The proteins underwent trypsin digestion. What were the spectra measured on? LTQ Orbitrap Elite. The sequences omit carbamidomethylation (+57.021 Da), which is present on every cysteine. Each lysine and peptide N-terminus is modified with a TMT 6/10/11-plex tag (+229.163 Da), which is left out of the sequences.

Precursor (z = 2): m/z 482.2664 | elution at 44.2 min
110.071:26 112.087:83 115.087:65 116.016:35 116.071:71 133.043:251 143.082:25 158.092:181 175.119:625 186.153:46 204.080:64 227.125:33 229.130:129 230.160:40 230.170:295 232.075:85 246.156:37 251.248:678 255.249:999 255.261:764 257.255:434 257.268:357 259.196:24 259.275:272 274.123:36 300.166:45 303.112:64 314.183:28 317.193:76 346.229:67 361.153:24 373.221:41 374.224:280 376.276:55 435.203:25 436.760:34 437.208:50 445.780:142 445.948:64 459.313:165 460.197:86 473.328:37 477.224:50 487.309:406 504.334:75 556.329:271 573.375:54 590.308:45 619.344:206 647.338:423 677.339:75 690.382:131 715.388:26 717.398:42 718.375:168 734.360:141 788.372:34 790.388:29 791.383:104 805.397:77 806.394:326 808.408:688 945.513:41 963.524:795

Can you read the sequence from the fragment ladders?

In neutral form, the 2+ precursor at m/z 482.2664 has a mass of 962.518 Da.

y ions: C-terminus first, starting mass water plus a proton (19.018):
y1 175.119: +156.101 = R
y2 246.156: +71.037 = A
y3 317.193: +71.037 = A
y4 477.224: +160.031 = C(+57.02)
y5 590.308: +113.084 = L/I
y6 677.339: +87.031 = S
MH+ - last y ion: 286.19 = G with the terminal +229.16

From a start of one proton (1.007), the b ions read from the N-terminal end:
b2 374.224: +373.217 = a gap that fits G + S, after taking off the terminal +229.16 (order open)
b3 487.309: +113.085 = L/I
b4 647.338: +160.029 = C(+57.02)
b5 718.375: +71.037 = A
From the last b ion to the whole peptide (MH+ - H2O): 227.14 = a gap that fits A + R, or L/I + N, or Q + V (order open)

We match the spectrum to GSLCAAR, calculated mass 962.517 Da. Caveat: nothing in these steps tells L from I.

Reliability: high, 99%
Fragment annotation: {"immonium R-NH3": 112.087, "immonium C(cam)": 133.043, "y1-NH3": 158.092, "y1": 175.119, "y2-NH3": 229.130, "tag ion": 230.170, "y2": 246.156, "a1": 259.196, "y3-NH3": 300.166, "internal CAA": 303.112, "y3": 317.193, "a2": 346.229, "internal SLC": 361.153, "b2": 374.224, "a3": 459.313, "y4-NH3": 460.197, "y4": 477.224, "b3": 487.309, "y5": 590.308, "a4": 619.344, "b4": 647.338, "y6": 677.339, "a5": 690.382, "b5": 718.375, "p": 963.524}